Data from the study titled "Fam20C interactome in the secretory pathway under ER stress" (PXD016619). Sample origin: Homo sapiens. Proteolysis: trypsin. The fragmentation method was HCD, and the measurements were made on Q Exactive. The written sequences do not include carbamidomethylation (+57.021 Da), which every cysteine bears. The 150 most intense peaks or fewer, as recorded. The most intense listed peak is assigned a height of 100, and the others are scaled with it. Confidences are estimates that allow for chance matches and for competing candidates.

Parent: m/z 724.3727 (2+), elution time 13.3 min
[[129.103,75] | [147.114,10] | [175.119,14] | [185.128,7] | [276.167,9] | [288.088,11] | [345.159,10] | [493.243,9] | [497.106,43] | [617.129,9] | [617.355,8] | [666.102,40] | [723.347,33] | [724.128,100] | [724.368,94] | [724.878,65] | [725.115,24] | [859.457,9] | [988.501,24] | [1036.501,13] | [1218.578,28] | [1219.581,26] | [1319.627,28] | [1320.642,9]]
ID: KTTEENQELVTR (confidence 99%)
Precursor mass error: -0.4 ppm | Intensity explained: 36% | Bond coverage: 7 of 11 | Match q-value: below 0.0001 | Neutral mass: 1446.731 Da | Order taken from the database: T3-E4, N6-Q7, E8-V10
Peak assignments: y1 at 175.119, y2 at 276.167, y5 at 617.355, y7 at 859.457, y8 at 988.501, y10 at 1218.578, y11 at 1319.627, precursor++ at 724.368, y10 iso1 at 1219.581, y11 iso1 at 1320.642